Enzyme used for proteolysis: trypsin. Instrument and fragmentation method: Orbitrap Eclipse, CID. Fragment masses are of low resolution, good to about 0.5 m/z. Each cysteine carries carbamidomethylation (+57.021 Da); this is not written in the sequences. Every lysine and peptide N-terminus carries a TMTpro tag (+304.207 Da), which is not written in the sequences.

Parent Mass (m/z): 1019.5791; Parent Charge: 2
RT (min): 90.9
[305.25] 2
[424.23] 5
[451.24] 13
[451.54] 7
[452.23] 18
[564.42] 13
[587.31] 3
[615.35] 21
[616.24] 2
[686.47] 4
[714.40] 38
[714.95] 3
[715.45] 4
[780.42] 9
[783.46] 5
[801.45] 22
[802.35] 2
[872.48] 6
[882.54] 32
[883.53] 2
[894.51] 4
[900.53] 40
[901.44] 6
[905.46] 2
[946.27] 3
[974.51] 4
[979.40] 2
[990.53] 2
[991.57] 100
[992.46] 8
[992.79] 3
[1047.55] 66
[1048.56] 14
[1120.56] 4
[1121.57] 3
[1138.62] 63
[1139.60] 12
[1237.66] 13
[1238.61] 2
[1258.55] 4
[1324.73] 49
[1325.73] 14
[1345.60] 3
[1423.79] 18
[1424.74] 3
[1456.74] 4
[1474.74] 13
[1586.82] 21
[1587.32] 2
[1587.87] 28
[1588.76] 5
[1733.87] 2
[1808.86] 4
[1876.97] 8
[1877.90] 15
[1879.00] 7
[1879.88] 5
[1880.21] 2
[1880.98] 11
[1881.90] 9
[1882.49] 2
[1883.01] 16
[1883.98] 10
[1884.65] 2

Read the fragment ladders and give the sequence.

Precursor (2+) at m/z 1019.5791: neutral mass 2037.144 Da.

y series, C-terminal end first, starting from the mass of water plus a proton (19.018):
y1 451.24: +432.22 = K(+304.21)
y2 564.42: +113.18 = L/I
y4 780.42: +216.00 = a mass that would fit D + T, or E + S
y5 894.51: +114.09 = N
y6 991.57: +97.06 = P
y7 1138.62: +147.05 = F
y8 1237.66: +99.04 = V
y9 1324.73: +87.07 = S
y10 1423.79: +99.06 = V
y11 1586.82: +163.03 = Y
Last y ion to whole peptide (MH+): 451.33 = F with the terminal +304.21

b series, N-terminal end first, starting from the mass of a proton (1.007):
b1 452.23: +451.22 = F with the terminal +304.21
b2 615.35: +163.12 = Y
b3 714.40: +99.05 = V
b4 801.45: +87.05 = S
b5 900.53: +99.08 = V
b6 1047.55: +147.02 = F
b8 1258.55: +211.00 = a mass that would fit N + P
b9 1345.60: +87.05 = S
b10 1474.74: +129.14 = E
b11 1587.87: +113.13 = L/I
Gap from the last b ion to MH+ - H2O: 432.27 = K(+304.21)

The peptide comes out as FYVSVFPNSEIK, calculated mass 2037.143 Da. The mass differences alone cannot distinguish L from I.

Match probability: 99%
Peak assignments: 451.24 = y1 +K, 564.42 = y2 +I, 780.42 = y4 +SE, 894.51 = y5 +N, 991.57 = y6 +P, 1138.62 = y7 +F, 1237.66 = y8 +V, 1324.73 = y9 +S, 1423.79 = y10 +V, 1586.82 = y11 +Y, 452.23 = b1 +F, 615.35 = b2 +Y, 714.40 = b3 +V, 801.45 = b4 +S, 900.53 = b5 +V, 1047.55 = b6 +F, 1258.55 = b8 +PN, 1345.60 = b9 +S, 1474.74 = b10 +E, 1587.87 = b11 +I, 974.51 = y6-NH3, 1120.56 = y7-H2O, 783.46 = b4-H2O, 882.54 = b5-H2O, 1456.74 = b10-H2O, 424.23 = a1, 587.31 = a2, 686.47 = a3, 872.48 = a5, 616.24 = b2 isotope, 802.35 = b4 isotope, 883.53 = b5-H2O isotope, 901.44 = b5 isotope, 992.46 = y6 isotope, 1048.56 = b6 isotope, 1139.60 = y7 isotope, 1238.61 = y8 isotope, 1325.73 = y9 isotope, 1424.74 = y10 isotope, 1588.76 = b11 isotope